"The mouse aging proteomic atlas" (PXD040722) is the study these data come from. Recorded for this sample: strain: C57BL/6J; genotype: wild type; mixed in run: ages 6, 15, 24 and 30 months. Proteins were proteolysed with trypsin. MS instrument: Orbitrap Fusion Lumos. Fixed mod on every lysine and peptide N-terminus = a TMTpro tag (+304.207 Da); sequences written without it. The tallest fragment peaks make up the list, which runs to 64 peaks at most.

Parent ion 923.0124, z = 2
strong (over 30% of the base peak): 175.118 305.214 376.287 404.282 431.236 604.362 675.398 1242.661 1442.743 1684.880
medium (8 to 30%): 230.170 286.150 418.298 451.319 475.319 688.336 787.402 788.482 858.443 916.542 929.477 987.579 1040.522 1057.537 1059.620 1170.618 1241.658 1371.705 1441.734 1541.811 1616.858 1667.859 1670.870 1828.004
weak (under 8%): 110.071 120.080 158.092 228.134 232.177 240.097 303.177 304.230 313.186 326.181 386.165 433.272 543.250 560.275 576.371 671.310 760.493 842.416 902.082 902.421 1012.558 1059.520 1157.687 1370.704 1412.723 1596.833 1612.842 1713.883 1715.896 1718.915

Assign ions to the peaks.
175.12 y1 +R | 303.18 y2 +Q | 431.24 y3 +Q | 560.28 y4 +E | 688.34 y5 +Q | 787.40 y6 +V | 858.44 y7 +A | 929.48 y8 +A | 1057.54 y9 +Q | 1170.62 y10 +I | 1241.66 y11 +A | 1370.70 y12 +E | 1441.73 y13 +A | 404.28 b1 +V | 475.32 b2 +A | 604.36 b3 +E | 675.40 b4 +A | 788.48 b5 +I | 916.54 b6 +Q | 987.58 b7 +A | 1157.69 b9 +AV | 158.09 y1-NH3 | 286.15 y2-NH3 | 543.25 y4-NH3 | 671.31 y5-NH3 | 376.29 a1 | 576.37 a3 | 760.49 a5 | 228.13 VQ internal | 313.19 AIQ internal | 386.17 QEQ internal | 305.21 tag ion

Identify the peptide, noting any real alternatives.
- VAEAIQAAVQEQQR [99%]

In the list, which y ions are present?
y1, y2, y3, y4, y5, y6, y7, y8, y9, y10, y11, y12 and y13.